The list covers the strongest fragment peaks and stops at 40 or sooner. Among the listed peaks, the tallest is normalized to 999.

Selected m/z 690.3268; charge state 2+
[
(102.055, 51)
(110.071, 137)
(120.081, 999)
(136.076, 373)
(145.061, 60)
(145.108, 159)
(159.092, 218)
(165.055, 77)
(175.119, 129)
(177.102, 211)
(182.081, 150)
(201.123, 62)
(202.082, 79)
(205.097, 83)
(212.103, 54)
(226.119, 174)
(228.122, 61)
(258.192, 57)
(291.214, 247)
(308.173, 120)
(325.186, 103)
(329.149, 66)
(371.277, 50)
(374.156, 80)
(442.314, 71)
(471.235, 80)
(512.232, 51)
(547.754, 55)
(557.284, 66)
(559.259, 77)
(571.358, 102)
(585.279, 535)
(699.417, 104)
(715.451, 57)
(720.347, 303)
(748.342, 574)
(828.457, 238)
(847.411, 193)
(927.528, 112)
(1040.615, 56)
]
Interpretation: (itraq4)-YYNYVFGFY
Probability: 0.99
Modified residues: an iTRAQ 4-plex tag on the N-terminus
Formula: C69[13C]3H86N11[15N]O16
Theoretical neutral mass: 1378.6356 Da
Mass error: +2.5 ppm
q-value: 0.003
From protein: Beta-hexosaminidase subunit beta (Hexb, P20060)
Position in protein: 80-88
Species: Mus musculus
Peak identities: 120.081 imm(F), 136.076 imm(Y), 145.108 cleaved tag, 177.102 internal-FG-CO, 182.081 y1, 205.097 internal-FG, 308.173 b1, 329.149 y2, 471.235 b2, 557.284 a3, 585.279 b3, 720.347 a4, 748.342 b4, 847.411 b5

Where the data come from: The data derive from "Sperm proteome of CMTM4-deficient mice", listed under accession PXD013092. Biological source: Mus musculus. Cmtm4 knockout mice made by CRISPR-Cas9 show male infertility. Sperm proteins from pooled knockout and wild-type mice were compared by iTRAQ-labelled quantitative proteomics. Recorded for this sample: material: sperm; itraq mix: Cmtm4 knockout and wild type. Digestion protease: trypsin. Measured on Q Exactive.